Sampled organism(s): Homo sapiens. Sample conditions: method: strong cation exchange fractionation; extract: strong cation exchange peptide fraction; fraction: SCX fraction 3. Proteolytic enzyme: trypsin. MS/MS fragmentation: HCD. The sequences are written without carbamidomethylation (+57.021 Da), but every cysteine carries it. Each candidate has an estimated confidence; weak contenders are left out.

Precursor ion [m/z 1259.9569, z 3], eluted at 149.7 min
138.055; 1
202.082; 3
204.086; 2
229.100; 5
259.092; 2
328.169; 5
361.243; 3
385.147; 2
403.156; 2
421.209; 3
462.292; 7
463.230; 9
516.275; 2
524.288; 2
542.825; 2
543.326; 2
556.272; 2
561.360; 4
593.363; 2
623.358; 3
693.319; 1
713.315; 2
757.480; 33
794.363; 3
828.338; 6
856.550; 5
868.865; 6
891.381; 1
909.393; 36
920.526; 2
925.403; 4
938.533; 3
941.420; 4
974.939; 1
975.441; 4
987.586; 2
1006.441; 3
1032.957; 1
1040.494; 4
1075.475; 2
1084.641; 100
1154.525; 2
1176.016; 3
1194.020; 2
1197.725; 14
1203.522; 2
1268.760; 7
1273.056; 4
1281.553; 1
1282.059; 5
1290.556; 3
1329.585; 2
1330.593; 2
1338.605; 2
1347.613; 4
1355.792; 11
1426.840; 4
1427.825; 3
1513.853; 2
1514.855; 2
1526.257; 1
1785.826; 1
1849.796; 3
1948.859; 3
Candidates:
- SETEPHLDPPPEYEDIVNSNSASAIPMVPVVTTIK selected as M+1 (90%)
PTMs: none
Molecular formula: C166H262N40O58S
Theoretical neutral mass: 3775.8502 Da
Backbone bonds with an ion: 20 of 34
Taxon: Homo sapiens
Fragment annotation:
1084.641	y10
909.393	b8
757.480	y7
1197.725	y11
1355.792	y13
463.230	int. PHLD
1268.760	y12
462.292	y4
868.865	b15^2
1282.059	b24-NH3^2
229.100	int. PM
856.550	y8
328.169	int. PMV
1426.840	y14
925.403	b16^2
561.360	y5
975.441	b17^2+i
202.082	int. NS
794.363	b7
1006.441	b9
1176.016	b21^2
1948.859	b17
1290.556	b24^2
1849.796	b16
361.243	y3
421.209	int. PPPE
623.358	int. PMVPVV
1075.475	b19^2
403.156	int. NSNS
1330.593	b12+i
543.326	y10^2+i
542.825	y10^2
1329.585	b12
1514.855	y15+i
713.315	int. PPPEYE
1513.853	y15
524.288	int. PMVPV
987.586	y9
1338.605	b25-NH3^2
891.381	b8-H2O
974.939	b17^2
1281.553	b24-H2O^2